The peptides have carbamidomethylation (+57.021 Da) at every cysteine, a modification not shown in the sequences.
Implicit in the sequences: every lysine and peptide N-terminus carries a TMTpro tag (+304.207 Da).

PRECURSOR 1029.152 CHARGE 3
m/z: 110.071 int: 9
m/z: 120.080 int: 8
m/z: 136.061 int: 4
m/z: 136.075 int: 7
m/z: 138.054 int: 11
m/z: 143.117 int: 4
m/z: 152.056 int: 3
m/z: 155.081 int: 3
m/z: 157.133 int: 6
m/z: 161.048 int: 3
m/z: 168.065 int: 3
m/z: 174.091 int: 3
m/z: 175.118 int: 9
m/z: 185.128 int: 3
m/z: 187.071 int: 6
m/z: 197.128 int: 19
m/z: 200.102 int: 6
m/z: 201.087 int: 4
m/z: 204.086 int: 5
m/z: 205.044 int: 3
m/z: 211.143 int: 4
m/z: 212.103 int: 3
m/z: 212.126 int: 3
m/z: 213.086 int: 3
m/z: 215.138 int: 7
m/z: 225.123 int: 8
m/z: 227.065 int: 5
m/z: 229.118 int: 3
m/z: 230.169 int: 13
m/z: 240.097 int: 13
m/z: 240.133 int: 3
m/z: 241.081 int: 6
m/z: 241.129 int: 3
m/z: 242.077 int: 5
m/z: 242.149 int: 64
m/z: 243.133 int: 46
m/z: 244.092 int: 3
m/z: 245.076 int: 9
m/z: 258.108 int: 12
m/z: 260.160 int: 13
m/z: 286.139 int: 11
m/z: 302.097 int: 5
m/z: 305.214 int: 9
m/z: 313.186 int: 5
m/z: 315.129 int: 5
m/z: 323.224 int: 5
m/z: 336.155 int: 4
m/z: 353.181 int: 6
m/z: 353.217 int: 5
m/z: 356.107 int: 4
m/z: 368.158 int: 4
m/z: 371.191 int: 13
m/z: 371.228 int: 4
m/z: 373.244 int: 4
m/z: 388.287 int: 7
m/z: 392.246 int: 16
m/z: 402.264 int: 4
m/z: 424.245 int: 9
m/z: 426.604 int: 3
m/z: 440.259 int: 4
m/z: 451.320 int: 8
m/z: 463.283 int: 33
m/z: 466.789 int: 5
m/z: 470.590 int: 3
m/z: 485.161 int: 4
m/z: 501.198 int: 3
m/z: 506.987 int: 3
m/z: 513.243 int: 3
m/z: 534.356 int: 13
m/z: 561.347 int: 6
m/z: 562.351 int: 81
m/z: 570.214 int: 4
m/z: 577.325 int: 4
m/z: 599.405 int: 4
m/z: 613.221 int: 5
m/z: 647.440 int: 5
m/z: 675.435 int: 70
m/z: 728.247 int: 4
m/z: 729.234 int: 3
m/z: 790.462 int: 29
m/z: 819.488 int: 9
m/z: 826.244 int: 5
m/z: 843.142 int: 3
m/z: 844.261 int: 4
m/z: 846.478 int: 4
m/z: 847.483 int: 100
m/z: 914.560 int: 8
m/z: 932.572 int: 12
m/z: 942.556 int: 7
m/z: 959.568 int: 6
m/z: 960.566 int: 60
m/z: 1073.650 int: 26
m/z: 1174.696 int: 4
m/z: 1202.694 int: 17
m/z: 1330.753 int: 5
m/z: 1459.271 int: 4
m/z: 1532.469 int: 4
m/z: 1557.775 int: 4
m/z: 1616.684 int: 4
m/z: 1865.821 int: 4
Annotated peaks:
int AL-CO: 157.133
int AL: 185.128
int GE: 187.071
int QA: 200.102
int ED-H2O: 227.065
int LD: 229.118
int EQ-H2O: 240.097
y2-H2O: 242.149
y2-NH3: 243.133
int ED: 245.076
int EQ: 258.108
y2: 260.160
int LDG: 286.139
int DGE: 302.097
cleaved tag: 305.214
int QAL: 313.186
int GEQ: 315.129
int LEQ-H2O: 353.181
int LEQ: 371.191
y3: 373.244
b1: 392.246
b2: 463.283
a3: 534.356
b3: 562.351
a4: 647.440
b4: 675.435
b5: 790.462
a6: 819.488
b6: 847.483
a7: 932.572
b7-H2O: 942.556
b7: 960.566
b8: 1073.650
a9: 1174.696
b9: 1202.694
b10: 1330.753
Top candidate: SAVLDGILEQLEDEDNS[Phospho]DGEQALQL
Probability: 0.99
Lower-ranked matches: none in contention
Modifications: phosphorylation on S17
Intensity explained: 69%
Source protein: Probable RNA-binding protein 19 (Rbm19, Q8R3C6)
Position in protein: 928-952
Observed mass: 3084.434 Da

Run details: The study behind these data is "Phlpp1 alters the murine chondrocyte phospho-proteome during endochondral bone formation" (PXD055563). The sample was sourced from Mus musculus. Recorded for this sample: material: chondrocytes; extract: phosphopeptide enriched (Fe-NTA); fraction: 11. Digested with trypsin. Instrument = Orbitrap Fusion Lumos.